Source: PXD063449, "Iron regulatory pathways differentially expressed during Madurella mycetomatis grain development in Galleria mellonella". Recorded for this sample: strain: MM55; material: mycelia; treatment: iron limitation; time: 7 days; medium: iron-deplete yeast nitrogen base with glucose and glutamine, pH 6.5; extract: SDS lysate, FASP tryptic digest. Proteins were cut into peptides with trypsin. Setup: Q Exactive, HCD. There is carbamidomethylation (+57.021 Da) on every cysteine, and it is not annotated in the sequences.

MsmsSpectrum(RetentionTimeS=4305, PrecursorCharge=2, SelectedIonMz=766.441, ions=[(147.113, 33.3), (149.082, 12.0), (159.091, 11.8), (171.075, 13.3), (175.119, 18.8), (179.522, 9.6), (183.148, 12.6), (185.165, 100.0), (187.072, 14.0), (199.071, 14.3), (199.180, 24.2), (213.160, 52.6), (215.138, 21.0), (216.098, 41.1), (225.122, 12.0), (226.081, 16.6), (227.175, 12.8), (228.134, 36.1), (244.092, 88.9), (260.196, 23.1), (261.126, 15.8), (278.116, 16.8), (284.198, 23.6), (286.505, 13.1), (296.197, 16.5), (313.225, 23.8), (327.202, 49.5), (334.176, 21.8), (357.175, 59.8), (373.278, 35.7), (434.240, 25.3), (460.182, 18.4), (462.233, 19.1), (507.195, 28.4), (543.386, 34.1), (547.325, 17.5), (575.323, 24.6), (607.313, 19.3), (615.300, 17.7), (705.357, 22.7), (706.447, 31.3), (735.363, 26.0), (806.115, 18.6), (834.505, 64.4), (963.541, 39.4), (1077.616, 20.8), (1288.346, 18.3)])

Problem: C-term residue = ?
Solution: K, that is, lysine.

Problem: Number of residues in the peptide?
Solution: The peptide has 14 residues.

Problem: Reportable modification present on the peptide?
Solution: No, nothing to report.

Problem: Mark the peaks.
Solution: 147.113 is y1, 185.165 is a2, 213.160 is b2, 260.196 is y2, 284.198 is internal GLL, 327.202 is b3, 334.176 is internal YGL, 357.175 is internal INE, 373.278 is y3, 543.386 is y5, 706.447 is y6, 834.505 is y8, 963.541 is y9

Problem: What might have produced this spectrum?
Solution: VINELEGAYGLLIK
ID confidence: 0.99